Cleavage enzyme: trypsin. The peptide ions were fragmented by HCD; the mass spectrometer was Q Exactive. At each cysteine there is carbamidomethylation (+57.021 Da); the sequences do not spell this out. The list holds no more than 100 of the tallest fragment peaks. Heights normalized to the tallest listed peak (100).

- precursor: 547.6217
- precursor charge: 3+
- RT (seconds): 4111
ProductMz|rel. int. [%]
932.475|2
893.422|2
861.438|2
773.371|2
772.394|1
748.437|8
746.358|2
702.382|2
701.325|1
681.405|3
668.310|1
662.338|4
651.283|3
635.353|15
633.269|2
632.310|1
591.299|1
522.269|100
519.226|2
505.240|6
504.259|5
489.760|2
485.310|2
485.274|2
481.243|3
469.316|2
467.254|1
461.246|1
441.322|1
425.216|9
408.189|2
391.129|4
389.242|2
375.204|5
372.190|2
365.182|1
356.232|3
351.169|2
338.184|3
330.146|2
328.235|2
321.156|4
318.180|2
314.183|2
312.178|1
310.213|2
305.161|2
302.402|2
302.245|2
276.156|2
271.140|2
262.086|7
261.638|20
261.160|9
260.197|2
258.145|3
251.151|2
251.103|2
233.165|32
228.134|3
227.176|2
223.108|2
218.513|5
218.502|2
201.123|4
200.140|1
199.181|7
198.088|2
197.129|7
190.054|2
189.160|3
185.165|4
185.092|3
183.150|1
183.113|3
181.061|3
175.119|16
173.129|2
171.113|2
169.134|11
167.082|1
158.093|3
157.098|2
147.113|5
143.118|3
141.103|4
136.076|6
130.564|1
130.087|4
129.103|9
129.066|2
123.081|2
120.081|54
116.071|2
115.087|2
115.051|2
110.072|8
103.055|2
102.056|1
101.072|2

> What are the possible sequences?
FLNM[Oxidation]EK[GG]LLPSYR
Match probability: 0.99
Close rivals: -

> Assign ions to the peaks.
175.119: y1, 338.184: y2, 425.216: y3, 522.269: y4, 261.638: y4(2+), 635.353: y5, 318.180: y5(2+), 748.437: y6, 261.160: b2, 375.204: b3, 651.283: b5, 893.422: b6, 158.093: y1-NH3, 321.156: y2-NH3, 408.189: y3-NH3, 504.259: y4-H2O, 505.240: y4-NH3, 633.269: b5-H2O, 233.165: a2, 157.098: internal-PS-CO, 167.082: internal-PS-H2O, 185.092: internal-PS, 199.181: internal-LL-CO, 200.140: internal-LN-CO, 223.108: internal-SY-CO, 227.176: internal-LL, 228.134: internal-LN, 251.103: internal-SY, 262.086: internal-NM[Oxidation], 328.235: internal-K[GG]L-CO, 356.232: internal-K[GG]L, 372.190: internal-EK[GG], 391.129: internal-NM[Oxidation]E, 469.316: internal-K[GG]LL, 485.274: internal-EK[GG]L, 519.226: internal-M[Oxidation]EK[GG], 632.310: internal-M[Oxidation]EK[GG]L, 102.056: Imm-E, 120.081: Imm-F, 136.076: Imm-Y

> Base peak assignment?
Peak at m/z 522.269, assigned y4: the last 4 residues (PSYR), charge 1+.

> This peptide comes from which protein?
Transcription initiation factor TFIID subunit 2 (TAF2, Q6P1X5), residues 836 to 847.

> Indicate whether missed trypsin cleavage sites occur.
There are none.

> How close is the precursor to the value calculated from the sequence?
The calculated value is m/z 547.6203, and the resulting error is +2.5 ppm.